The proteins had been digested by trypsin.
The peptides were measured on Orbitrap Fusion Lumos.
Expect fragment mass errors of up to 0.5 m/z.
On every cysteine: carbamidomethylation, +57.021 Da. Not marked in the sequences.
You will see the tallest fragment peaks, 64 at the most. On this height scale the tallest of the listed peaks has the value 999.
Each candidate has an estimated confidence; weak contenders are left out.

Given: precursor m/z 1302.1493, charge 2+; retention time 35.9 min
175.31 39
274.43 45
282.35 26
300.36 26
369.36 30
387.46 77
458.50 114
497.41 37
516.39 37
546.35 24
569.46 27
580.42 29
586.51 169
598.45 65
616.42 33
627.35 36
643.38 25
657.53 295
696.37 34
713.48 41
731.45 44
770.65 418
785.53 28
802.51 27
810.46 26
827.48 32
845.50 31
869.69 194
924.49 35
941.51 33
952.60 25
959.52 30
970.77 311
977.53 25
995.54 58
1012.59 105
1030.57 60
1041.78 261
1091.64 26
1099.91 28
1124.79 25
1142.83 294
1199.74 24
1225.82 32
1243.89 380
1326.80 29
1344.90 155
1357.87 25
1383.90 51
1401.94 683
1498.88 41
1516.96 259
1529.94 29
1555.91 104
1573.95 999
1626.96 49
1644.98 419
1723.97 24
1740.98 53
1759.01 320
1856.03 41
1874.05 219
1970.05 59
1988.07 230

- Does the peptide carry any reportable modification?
  No reportable modification.

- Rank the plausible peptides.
  1) EVASQTNDNAGDGTTTATVLAQAIVR | very high

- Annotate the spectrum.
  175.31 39 y(1)+
274.43 45 y(2)+
282.35 26 b(3)-H2O+
300.36 26 b(3)+
369.36 30 unassigned
387.46 77 unassigned
458.50 114 y(4)+
497.41 37 b(5)-H2O+
516.39 37 unassigned
546.35 24 unassigned
569.46 27 y(5)-NH3+
580.42 29 unassigned
586.51 169 y(5)+
598.45 65 b(6)-H2O+
616.42 33 b(6)+
627.35 36 unassigned
643.38 25 unassigned
657.53 295 y(6)+
696.37 34 unassigned
713.48 41 b(7)-NH3+
731.45 44 unassigned
770.65 418 y(7)+
785.53 28 unassigned
802.51 27 unassigned
810.46 26 unassigned
827.48 32 b(8)-H2O+
845.50 31 b(8)+
869.69 194 y(8)+
924.49 35 unassigned
941.51 33 b(9)-H2O+
952.60 25 unassigned
959.52 30 b(9)+
970.77 311 y(9)+
977.53 25 unassigned
995.54 58 unassigned
1012.59 105 b(10)-H2O+
1030.57 60 b(10)+
1041.78 261 y(10)+
1091.64 26 unassigned
1099.91 28 unassigned
1124.79 25 y(11)-H2O+
1142.83 294 y(11)+
1199.74 24 unassigned
1225.82 32 y(12)-H2O+
1243.89 380 y(12)+
1326.80 29 unassigned
1344.90 155 y(13)+
1357.87 25 unassigned
1383.90 51 y(14)-H2O+
1401.94 683 y(14)+
1498.88 41 y(15)-H2O+
1516.96 259 y(15)+
1529.94 29 unassigned
1555.91 104 y(16)-H2O+
1573.95 999 y(16)+
1626.96 49 y(17)-H2O+
1644.98 419 y(17)+
1723.97 24 unassigned
1740.98 53 y(18)-H2O+
1759.01 320 y(18)+
1856.03 41 y(19)-H2O+
1874.05 219 y(19)+
1970.05 59 y(20)-H2O+
1988.07 230 y(20)+